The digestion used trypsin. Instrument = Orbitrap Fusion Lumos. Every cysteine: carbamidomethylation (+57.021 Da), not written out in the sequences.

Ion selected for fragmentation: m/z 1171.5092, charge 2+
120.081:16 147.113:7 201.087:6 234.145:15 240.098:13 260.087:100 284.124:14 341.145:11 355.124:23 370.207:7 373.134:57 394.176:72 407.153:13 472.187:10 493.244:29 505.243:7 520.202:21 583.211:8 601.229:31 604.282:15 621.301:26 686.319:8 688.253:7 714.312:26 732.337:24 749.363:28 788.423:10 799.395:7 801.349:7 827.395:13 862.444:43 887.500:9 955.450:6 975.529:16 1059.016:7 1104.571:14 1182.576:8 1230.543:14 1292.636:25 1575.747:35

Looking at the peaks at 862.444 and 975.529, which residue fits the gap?
The gap equals 113.085 and corresponds to leucine or isoleucine (L/I), which has a residue mass of 113.084.

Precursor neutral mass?
2341.004 Da, from (m/z − 1.00728) × 2.

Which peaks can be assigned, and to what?
y1 +K (147.113) | y2 +S (234.145) | y3 +C (394.176) | y4 +V (493.244) | y5 +Q (621.301) | y6 +Q (749.363) | y7 +L (862.444) | y8 +I (975.529) | y9 +E (1104.571) | y11 +GM (1292.636) | y14 +PGE (1575.747) | b2 +[Acetyl]-AS (201.087) | b4 +GD (373.134) | b5 +F (520.202) | y5-NH3 (604.282) | y6-NH3 (732.337) | b3-H2O (240.098) | b4-H2O (355.124) | internal SGD (260.087) | internal PGE (284.124) | internal PGEG (341.145) | internal LQQ (370.207) | internal SGDF (407.153) | internal PGEGM (472.187) | internal PGEGME (601.229) | F immonium (120.081)

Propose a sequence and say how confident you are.
[Acetyl]-ASGDFCSPGEGMEILQQVCSK 0.99

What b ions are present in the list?
b2, b4 and b5.

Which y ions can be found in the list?
y1, y2, y3, y4, y5, y6, y7, y8, y9, y11 and y14.

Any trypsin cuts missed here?
No, none.